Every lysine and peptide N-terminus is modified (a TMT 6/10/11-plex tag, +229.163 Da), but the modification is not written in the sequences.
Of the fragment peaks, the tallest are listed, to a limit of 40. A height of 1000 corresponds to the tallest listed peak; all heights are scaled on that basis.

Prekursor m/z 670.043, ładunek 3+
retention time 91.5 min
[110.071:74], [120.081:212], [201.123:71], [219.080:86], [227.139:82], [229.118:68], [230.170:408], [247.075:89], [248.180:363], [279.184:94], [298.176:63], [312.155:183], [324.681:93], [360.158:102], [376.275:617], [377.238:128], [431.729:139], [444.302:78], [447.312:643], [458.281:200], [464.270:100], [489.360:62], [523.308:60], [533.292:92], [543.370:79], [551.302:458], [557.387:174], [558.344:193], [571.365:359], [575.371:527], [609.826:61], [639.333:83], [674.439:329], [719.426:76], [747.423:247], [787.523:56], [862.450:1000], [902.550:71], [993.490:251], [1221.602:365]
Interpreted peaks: 376.275 y1 +K | 447.312 y2 +A | 575.371 y3 +Q | 674.439 y4 +V | 787.523 y5 +I | 902.550 y6 +D | 377.238 b1 +F | 464.270 b2 +S | 551.302 b3 +S | 747.423 b5 +PV | 862.450 b6 +D | 993.490 b7 +M | 1221.602 b9 +LD | 558.344 y3-NH3 | 533.292 b3-H2O | 523.308 a3 | 719.426 a5 | 201.123 internal-LD-CO | 219.080 internal-DM-CO | 229.118 internal-LD | 247.075 internal-DM | 312.155 internal-PVD | 360.158 internal-DML | 120.081 imm. F | 230.170 cleaved tag
Plausible peptides:
- FSSPVDMLDIVQAK | confident, 99%
Elemental formula: C85[13C]8H152N18[15N]2O26S | Calculated monoisotopic mass: 2007.1116 Da | Share of listed intensity explained: 76% | Bond coverage: 12 of 13 | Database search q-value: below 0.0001 | Observed mass: 2007.107 Da | Order not fixed by the main ion series: P4-V5

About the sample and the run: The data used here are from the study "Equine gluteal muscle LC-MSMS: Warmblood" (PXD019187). organism=Equus caballus. Sample details: strain: Warmblood; material: gluteus medius muscle; mixed groups: myofibrillar myopathy and control horses in one TMT10 set; extract: RIPA buffer protein extract, tryptic peptides. Proteolysis: trypsin. Data were collected on Q Exactive HF.